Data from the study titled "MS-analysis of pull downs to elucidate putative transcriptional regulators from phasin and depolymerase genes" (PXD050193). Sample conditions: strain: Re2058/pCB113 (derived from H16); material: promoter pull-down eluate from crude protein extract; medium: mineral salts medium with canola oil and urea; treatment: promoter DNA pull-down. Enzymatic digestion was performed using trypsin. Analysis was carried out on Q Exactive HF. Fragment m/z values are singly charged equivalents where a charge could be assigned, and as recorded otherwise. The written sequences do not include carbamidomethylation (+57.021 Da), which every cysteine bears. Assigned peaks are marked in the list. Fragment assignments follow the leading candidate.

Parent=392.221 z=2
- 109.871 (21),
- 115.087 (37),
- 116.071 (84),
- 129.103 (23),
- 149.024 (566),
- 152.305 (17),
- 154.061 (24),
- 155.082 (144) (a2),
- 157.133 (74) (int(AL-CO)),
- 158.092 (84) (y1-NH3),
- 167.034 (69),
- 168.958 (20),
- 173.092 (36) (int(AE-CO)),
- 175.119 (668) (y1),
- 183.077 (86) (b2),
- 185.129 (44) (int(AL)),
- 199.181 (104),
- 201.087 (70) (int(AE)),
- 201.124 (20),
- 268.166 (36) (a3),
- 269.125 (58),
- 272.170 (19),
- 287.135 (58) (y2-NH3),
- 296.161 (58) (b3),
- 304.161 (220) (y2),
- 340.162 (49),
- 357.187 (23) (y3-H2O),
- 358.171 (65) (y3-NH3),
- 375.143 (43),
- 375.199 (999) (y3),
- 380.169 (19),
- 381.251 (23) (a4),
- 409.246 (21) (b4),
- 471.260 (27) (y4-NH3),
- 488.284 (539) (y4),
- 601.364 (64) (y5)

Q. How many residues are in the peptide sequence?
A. 7 residues in total.

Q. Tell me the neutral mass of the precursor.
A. It comes to 782.427 Da, via (m/z − 1.00728) × 2.

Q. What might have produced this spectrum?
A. [-17.0265]-QALLAER
Certainty: 0.99

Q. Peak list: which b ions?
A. b2, b3 and b4.

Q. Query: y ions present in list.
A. y1, y2, y3, y4 and y5.